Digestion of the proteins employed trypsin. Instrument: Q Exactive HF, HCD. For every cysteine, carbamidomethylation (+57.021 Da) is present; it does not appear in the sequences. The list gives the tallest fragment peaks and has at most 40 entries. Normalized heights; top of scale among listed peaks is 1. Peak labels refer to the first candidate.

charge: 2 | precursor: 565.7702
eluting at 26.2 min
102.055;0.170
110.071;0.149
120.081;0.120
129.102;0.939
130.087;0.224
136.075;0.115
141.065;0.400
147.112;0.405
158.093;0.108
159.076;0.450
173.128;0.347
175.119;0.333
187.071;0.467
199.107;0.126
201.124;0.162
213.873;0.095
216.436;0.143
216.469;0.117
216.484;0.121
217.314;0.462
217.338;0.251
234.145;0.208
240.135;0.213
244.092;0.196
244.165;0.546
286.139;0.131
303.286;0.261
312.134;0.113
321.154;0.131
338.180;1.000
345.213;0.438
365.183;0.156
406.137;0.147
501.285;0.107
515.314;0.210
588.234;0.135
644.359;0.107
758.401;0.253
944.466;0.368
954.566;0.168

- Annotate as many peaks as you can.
    147.112 y1+
  244.165 y2+
  345.213 y3+
  515.314 y5+
  644.359 y6+
  758.401 y7+
  944.466 y9+
  187.071 b2+
  244.092 b3+
  129.102 y1-H2O+
  130.087 y1-NH3+
  159.076 a2+
  102.055 Imm-E

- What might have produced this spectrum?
  GEGENEAVTPK
Assignment confidence: 99%

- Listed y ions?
  y1, y2, y3, y5, y6, y7 and y9.